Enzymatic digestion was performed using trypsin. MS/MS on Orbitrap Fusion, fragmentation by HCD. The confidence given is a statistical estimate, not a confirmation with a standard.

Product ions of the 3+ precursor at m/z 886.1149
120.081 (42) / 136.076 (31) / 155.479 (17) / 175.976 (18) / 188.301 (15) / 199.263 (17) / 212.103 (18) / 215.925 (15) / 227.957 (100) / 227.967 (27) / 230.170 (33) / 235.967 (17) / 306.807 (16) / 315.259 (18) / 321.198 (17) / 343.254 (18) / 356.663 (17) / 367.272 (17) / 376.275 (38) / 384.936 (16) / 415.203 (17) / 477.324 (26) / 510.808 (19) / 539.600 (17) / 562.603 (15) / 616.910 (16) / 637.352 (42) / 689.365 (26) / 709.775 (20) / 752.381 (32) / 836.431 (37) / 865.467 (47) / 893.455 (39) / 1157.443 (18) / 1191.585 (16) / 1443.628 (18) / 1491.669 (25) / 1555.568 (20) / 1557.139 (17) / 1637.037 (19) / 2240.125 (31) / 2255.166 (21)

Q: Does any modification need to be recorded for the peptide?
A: The answer is yes: a TMT 6/10/11-plex tag on the N-terminus, carbamidomethylation on C3, carbamidomethylation on C17 and a TMT 6/10/11-plex tag on K19.

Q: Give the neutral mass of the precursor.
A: 2655.323 Da = 3 × (m/z − 1.00728).

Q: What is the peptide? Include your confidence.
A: [TMT6plex]-IWC[Carbamidomethyl]FGPDGTGPNFILDC[Carbamidomethyl]TK[TMT6plex], almost certain

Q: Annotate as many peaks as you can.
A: y5+ at 865.467; y3+ at 637.352; imm(F) at 120.081; b5+ at 893.455; y1+ at 376.275; b4+ at 836.431; whole tag at 230.170; y4+ at 752.381; b3+ at 689.365; y2+ at 477.324; b1+ at 343.254; a1+ at 315.259